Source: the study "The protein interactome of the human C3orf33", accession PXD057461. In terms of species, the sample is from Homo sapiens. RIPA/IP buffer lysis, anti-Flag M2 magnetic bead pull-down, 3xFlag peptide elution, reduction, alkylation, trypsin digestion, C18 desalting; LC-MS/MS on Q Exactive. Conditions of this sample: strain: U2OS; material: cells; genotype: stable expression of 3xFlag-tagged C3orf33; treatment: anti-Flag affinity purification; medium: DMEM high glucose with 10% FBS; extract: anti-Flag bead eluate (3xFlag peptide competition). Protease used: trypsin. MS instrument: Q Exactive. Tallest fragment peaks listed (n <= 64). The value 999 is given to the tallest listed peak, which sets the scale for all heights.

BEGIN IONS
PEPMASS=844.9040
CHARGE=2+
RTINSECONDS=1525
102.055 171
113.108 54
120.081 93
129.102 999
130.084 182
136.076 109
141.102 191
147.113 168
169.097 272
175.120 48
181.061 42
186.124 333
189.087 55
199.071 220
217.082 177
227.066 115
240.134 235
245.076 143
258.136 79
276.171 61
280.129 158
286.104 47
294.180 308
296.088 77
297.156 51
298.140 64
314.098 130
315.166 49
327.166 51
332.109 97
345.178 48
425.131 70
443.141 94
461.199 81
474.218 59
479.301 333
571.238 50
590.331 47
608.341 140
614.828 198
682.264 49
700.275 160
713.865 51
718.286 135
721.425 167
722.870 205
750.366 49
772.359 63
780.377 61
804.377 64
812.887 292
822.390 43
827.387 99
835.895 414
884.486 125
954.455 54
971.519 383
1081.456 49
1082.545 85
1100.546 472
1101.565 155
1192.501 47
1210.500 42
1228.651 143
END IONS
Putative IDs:
1) EDSEKESYLEK(cam)FK - good, 90%
Formula: C74H113N17O28 | Monoisotopic mass: 1687.7941 Da | Precursor error: -0.4 ppm | Explained intensity: 69% | Species: Homo sapiens | Measured neutral mass: 1687.793 Da | Residues whose order the peaks leave open: none
Peaks accounted for:
mz,ion
102.055,a1
120.081,imm F
129.102,y1-H2O
130.084,y1-NH3
136.076,imm Y
147.113,y1
217.082,a2
227.066,b2-H2O
245.076,b2
276.171,y2-H2O
294.180,y2
297.156,EK(cam)-H2O internal
314.098,b3-H2O
315.166,EK(cam) internal
327.166,SEK-H2O internal
332.109,b3
345.178,SEK internal
443.141,b4-H2O
474.218,SEKE internal
479.301,y3
571.238,b5-H2O
590.331,y4-H2O
608.341,y4
614.828,y9 2+
700.275,b6-H2O
713.865,y11-H2O 2+
718.286,b6
721.425,y5
722.870,y11 2+
780.377,y12 2+
835.895,prec-H2O 2+
884.486,y6
971.519,y7
1081.456,b9
1082.545,y8-H2O
1100.546,y8
1192.501,b10-H2O
1210.500,b10
1228.651,y9